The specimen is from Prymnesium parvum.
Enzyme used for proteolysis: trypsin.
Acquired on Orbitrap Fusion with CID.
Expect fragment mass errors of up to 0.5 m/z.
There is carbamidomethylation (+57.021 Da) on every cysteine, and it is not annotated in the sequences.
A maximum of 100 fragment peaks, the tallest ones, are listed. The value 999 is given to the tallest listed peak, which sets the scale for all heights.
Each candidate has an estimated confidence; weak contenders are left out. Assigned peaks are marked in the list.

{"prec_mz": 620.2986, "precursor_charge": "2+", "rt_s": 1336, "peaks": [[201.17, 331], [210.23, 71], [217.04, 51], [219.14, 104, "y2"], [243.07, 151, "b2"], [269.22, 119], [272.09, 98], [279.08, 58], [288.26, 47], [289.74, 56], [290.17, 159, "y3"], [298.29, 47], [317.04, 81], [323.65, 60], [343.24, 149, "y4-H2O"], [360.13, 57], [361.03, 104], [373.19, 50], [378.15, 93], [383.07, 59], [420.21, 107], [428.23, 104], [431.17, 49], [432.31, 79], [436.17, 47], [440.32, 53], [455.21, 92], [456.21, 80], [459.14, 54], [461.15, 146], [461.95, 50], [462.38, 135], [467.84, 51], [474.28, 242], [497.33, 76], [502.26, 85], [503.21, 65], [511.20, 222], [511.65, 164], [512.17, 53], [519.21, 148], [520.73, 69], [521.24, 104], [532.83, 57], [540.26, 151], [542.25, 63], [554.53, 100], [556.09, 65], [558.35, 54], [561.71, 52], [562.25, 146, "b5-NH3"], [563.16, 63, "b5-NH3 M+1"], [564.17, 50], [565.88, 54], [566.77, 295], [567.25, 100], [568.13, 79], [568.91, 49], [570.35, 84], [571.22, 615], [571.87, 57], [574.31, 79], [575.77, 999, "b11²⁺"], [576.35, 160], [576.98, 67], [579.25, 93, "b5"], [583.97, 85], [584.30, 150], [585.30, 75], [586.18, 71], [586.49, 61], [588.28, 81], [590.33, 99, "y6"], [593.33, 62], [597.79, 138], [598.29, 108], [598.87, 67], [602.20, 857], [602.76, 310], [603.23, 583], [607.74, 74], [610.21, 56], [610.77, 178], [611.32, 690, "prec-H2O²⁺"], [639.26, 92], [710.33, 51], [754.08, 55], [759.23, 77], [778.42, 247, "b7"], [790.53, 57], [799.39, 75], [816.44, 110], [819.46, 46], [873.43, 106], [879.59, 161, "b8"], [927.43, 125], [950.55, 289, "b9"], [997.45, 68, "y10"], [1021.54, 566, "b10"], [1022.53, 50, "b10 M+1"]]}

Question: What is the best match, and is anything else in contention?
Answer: LEAQHAQTAAEA
Est. probability: 0.99

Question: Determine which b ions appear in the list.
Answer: b2, b5, b7, b8, b9, b10 and b11.

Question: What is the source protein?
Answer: NFACT RNA-binding domain-containing protein (AB1Y20_013330, A0AB34INX8), residues 231 to 242.

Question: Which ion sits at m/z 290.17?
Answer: Identity of m/z 290.17: y3 - the last 3 residues (AEA), charge 1+.